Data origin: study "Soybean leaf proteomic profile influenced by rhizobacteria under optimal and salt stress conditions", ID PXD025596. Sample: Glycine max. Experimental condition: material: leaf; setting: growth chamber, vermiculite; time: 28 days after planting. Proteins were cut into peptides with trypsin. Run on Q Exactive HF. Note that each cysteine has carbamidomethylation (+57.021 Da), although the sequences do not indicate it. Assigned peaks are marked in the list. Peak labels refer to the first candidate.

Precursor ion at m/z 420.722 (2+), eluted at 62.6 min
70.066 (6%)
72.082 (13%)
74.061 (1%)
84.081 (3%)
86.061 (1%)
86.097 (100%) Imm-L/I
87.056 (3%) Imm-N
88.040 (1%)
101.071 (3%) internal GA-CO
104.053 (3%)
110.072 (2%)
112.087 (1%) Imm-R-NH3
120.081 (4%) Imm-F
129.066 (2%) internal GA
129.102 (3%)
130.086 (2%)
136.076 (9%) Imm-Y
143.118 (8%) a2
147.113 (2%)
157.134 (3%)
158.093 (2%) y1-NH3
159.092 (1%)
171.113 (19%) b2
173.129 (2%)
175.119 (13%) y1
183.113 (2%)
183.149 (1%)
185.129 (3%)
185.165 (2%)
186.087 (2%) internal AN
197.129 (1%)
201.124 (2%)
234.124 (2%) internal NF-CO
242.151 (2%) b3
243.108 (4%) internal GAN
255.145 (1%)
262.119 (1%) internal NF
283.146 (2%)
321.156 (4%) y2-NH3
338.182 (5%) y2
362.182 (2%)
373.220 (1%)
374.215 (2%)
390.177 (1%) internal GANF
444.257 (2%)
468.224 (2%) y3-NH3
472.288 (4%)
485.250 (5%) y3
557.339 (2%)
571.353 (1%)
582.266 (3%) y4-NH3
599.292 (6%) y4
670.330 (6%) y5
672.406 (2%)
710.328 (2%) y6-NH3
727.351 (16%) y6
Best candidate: LGANFYR
Match probability: 99%
Modifications: none; Elemental formula: C39H57N11O10; Theoretical neutral mass: 839.4290 Da; Explained intensity: 76%; Observed mass: 839.429 Da; Order not shown by the fragments: none